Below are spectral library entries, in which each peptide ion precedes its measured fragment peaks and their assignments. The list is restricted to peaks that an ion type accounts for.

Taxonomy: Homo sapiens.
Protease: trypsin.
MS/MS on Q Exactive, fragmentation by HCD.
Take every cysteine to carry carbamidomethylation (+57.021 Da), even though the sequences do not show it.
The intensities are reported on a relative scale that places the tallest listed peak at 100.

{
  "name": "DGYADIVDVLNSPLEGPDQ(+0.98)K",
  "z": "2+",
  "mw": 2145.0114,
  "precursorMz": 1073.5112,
  "mzs": [129.10,136.08,147.11,229.12,243.13,258.14,276.15,300.15,336.12,350.13,407.16,488.23,504.17,522.18,545.26,607.27,617.26,635.27,656.29,674.30,734.33,787.38,849.36,866.43,884.43,948.43,953.45,971.46,1068.49,1085.51,1181.57,1198.59,1297.66,1395.67,1412.69,1494.73,1511.76,1624.83],
  "intensities": [40,67,13,7,13,7,13,7,49,7,29,26,33,74,94,15,18,40,17,37,22,7,29,7,100,16,7,66,6,74,13,98,42,15,95,7,74,13],
  "assignment": ["y1-H2O+","imm(Y)","y1+","internal DI","internal LE","y2-H2O+","y2+","internal ADI","b3+","internal YAD","b4+","y4+","b5-H2O+","b5+","y5+","a6+","b6-H2O+","b6+","y6-H2O+","y6+","b7+","y7+","b8+","y8-H2O+","y8+","b9+","y9-H2O+","y9+","y10-NH3+","y10+","y11-NH3+","y11+","y12+","y13-NH3+","y13+","y14-NH3+","y14+","y15+"]
}
Confidence: near certain, 99%

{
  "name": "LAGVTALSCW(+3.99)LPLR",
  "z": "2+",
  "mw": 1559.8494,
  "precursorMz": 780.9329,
  "mzs": [129.10,157.10,157.13,173.09,175.12,185.13,201.12,211.14,228.13,240.13,242.15,258.14,268.17,286.18,313.22,329.18,341.22,368.23,385.26,414.27,424.26,438.14,442.27,485.31,495.29,498.34,513.30,551.23,626.39,671.39,688.41,848.44,935.47,1048.56,1119.60,1176.61,1202.63,1220.64,1319.71,1376.73,1447.76],
  "intensities": [20,2,14,4,11,22,2,2,4,5,43,7,3,3,26,7,5,7,41,2,3,2,5,3,6,9,8,2,2,4,8,20,74,53,45,4,4,100,3,17,4],
  "assignment": ["internal GV-CO","internal GV","a2+","internal TA","y1+","b2+","internal VT","internal LP","internal AGV","internal GVT-H2O","b3+","internal GVT","internal TAL-H2O","internal TAL","a4+","internal AGVT","b4+","y3-NH3+","y3+","a5+","b5-H2O+","internal SCW(+3.99)","b5+","a6+","b6-H2O+","y4+","b6+","internal LSCW(+3.99)","b7+","y5-NH3+","y5+","y6+","y7+","y8+","y9+","b11+","y10-H2O+","y10+","y11+","y12+","y13+"]
}
Confidence: very likely, 90%

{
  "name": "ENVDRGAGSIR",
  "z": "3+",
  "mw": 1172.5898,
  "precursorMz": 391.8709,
  "mzs": [102.06,112.09,129.07,158.09,175.12,188.12,226.08,244.09,271.18,272.14,288.20,350.20,358.71,375.23,407.22,407.71,414.24,416.22,432.26,456.75,465.76,503.29,514.27,522.78,560.31,596.28,653.30,699.39,814.42],
  "intensities": [14,9,7,11,42,6,19,3,5,11,19,8,64,11,8,7,6,100,82,5,89,12,12,30,22,7,20,3,7],
  "assignment": ["a1+","imm(R-NH3)","internal GA","y1-NH3+","y1+","y3++","b2-H2O+","b2+","y2-NH3+","internal DR","y2+","y7-NH3++","y7++","y3+","y8-H2O++","y8-NH3++","y4-H2O+","y8++","y4+","y9-H2O++","y9++","y5+","y10-NH3++","y10++","y6+","b5-H2O+","b6-H2O+","y7-NH3+","y8-NH3+"]
}
Confidence: near certain, 99%